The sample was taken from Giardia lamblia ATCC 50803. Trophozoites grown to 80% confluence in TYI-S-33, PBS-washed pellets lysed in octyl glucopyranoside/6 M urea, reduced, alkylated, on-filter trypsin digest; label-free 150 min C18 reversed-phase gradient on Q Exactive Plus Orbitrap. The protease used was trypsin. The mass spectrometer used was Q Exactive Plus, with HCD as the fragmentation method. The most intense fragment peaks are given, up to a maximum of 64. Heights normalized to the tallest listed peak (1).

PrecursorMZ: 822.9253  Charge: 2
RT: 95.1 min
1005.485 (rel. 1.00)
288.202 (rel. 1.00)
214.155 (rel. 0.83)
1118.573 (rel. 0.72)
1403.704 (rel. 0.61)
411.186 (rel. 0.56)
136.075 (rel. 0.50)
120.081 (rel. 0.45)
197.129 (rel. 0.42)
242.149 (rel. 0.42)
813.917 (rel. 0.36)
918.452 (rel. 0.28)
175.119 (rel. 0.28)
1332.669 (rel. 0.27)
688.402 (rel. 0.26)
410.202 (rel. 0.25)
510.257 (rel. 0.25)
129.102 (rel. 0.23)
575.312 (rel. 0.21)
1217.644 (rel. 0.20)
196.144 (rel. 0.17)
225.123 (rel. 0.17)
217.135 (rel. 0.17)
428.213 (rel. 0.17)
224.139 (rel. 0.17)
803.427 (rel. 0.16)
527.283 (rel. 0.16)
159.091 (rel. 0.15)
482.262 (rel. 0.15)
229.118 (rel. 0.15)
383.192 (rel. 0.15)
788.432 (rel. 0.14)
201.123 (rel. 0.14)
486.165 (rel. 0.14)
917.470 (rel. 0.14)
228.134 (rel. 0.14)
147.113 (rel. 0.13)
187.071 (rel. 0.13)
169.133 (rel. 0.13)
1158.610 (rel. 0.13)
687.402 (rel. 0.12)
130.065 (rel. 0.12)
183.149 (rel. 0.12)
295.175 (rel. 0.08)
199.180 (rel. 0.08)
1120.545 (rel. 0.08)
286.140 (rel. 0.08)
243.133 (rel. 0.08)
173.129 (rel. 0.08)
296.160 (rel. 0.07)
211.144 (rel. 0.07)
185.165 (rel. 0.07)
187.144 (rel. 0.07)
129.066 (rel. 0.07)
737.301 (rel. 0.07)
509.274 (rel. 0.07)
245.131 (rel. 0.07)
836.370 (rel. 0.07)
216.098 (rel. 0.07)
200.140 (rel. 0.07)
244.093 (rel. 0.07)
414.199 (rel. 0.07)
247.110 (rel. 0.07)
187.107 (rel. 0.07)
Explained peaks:
| m/z | ion |
|---|---|
| 173.129 | internal IS-CO |
| 175.119 | y1 |
| 187.071 | internal AD |
| 201.123 | internal IS |
| 214.155 | a2 |
| 224.139 | b2-H2O |
| 225.123 | b2-NH3 |
| 229.118 | internal DL |
| 242.149 | b2 |
| 286.140 | internal ADV |
| 288.202 | y2 |
| 295.175 | b3-H2O |
| 296.160 | b3-NH3 |
| 410.202 | b4-H2O |
| 411.186 | b4-NH3 |
| 428.213 | b4 |
| 509.274 | b5-H2O |
| 510.257 | b5-NH3 |
| 527.283 | b5 |
| 575.312 | y5 |
| 688.402 | y6 |
| 803.427 | y7 |
| 813.917 | parent-H2O^2+ |
| 918.452 | y8 |
| 1005.485 | y9 |
| 1118.573 | y10 |
| 1217.644 | y11 |
| 1332.669 | y12 |
| 1403.704 | y13 |
Best match: QIADVISDDLTADLR, very strong, 99%
Mods: none; Error: -0.4 ppm; Explained intensity: 65%; Organism: Giardia intestinalis